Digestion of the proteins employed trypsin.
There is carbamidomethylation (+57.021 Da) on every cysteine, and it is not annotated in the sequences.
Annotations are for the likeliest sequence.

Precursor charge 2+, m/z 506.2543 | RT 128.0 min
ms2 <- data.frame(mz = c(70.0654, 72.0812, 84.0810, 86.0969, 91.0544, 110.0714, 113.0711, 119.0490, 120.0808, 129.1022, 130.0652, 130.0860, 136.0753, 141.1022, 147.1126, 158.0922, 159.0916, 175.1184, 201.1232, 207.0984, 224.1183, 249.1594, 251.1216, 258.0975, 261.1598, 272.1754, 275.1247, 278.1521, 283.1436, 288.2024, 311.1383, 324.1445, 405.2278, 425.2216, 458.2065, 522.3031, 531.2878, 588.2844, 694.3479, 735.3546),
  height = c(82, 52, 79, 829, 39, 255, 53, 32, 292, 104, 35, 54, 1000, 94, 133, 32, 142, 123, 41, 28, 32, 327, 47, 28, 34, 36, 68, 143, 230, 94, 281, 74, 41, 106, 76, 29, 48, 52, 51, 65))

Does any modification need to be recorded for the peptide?
No, there is none to report.

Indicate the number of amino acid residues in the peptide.
7 residues.

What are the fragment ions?
147.1126 y1 +K; 278.1521 y2 +M; 425.2216 y3 +F; 588.2844 y4 +Y; 735.3546 y5 +F; 129.1022 y1-H2O; 130.0860 y1-NH3; 249.1594 a2; 261.1598 int(IF); 283.1436 int(FY-CO); 311.1383 int(FY); 458.2065 int(FYF); 84.0810 Imm-K-NH3; 86.0969 Imm-L/I; 120.0808 Imm-F; 136.0753 Imm-Y

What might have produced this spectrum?
YIFYFMK - confident, 99%

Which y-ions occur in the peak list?
y1, y2, y3, y4 and y5.

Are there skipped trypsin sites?
The peptide contains none.

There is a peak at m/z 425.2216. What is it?
The ion observed at m/z 425.2216 is y3. It represents the last 3 residues (FMK), charge 1+.